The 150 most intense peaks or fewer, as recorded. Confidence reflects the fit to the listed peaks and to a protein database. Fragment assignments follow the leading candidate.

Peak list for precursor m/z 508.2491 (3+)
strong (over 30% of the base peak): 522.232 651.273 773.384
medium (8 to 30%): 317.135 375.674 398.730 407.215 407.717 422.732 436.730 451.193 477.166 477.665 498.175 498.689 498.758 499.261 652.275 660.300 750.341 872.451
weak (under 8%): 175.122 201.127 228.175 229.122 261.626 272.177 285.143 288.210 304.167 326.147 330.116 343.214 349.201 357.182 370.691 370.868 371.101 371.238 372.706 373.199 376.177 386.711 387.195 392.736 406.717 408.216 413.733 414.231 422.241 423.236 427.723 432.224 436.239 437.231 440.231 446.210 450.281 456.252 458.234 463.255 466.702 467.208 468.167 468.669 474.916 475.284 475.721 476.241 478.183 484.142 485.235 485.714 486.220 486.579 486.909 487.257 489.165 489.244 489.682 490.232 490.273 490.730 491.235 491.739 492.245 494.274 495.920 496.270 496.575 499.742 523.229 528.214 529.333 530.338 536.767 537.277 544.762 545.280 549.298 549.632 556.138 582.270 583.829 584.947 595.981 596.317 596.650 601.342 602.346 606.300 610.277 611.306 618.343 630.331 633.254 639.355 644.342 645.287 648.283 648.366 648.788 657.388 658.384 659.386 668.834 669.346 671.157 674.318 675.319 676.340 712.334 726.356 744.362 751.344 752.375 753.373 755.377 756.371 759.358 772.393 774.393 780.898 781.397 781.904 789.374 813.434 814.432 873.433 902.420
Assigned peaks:
- y1+, 175.122
- y3+, 451.193
- y4+, 522.232
- y5+, 651.273
- y6+, 750.341
- y6++, 375.674
- y11++, 648.283
- y12++, 712.334
- b4+, 414.231
- b5+, 545.280
- b6+, 660.300
- b7+, 773.384
- b7++, 387.195
- b8+, 872.451
- b8++, 436.730
- b10++, 536.767
- y4-CH4SO+, 458.234
- y5-H2O++, 317.135
- b7-H2O+, 755.377
- b8-H2O++, 427.723
- precursor-CH4SO+++, 486.909
- int. EAM(ox)E, 477.166
- y6++ M+1, 376.177
- b8++ M+1, 437.231
- y11++ M+1, 648.788
- y5+ M+1, 652.275
- y6+ M+1, 751.344
- b7+ M+1, 774.393
Putative peptide: VKEGMN(deam)IVEAM(ox)ER - confident, 98%
Order taken from the database: E3-G4, M11-E12

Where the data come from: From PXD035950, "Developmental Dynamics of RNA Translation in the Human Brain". Sample: Homo sapiens. The proteins underwent trypsin digestion. Spectra were acquired by CID fragmentation; the instrument was LTQ Orbitrap Velos.